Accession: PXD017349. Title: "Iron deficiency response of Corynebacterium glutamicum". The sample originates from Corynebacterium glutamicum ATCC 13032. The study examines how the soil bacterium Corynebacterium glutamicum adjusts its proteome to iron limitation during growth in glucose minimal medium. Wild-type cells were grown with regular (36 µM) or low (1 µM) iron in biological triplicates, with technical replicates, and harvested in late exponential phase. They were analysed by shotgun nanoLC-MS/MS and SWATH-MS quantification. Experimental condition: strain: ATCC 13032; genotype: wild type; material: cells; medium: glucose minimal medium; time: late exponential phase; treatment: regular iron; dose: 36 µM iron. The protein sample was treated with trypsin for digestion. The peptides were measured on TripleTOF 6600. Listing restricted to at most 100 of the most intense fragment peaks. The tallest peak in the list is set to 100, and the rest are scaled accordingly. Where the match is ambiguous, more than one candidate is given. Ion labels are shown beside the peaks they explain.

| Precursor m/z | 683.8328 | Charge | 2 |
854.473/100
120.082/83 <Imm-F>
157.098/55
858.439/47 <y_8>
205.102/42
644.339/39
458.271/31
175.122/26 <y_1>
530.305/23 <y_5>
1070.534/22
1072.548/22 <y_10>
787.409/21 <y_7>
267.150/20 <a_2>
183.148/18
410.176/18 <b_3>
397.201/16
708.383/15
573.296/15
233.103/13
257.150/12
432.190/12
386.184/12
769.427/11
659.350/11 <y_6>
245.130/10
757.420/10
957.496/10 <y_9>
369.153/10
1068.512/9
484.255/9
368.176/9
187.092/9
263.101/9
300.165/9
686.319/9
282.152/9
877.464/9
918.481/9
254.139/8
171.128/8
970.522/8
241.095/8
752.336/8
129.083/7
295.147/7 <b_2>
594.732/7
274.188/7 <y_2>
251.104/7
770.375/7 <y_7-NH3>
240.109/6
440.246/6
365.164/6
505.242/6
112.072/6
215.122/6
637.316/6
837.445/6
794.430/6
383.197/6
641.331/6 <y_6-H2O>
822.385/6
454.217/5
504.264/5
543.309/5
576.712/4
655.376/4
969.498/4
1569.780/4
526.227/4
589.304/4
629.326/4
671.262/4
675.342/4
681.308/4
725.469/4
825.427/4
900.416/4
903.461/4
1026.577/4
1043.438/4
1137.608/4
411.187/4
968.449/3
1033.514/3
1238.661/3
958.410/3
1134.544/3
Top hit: FFDVAQEGAQVR - 0.90
Modifications: none | Share of listed intensity explained: 29% | Bond coverage: 8 of 11 | Protein's organism: Corynebacterium glutamicum | Order not fixed by the main ion series: G8-Q10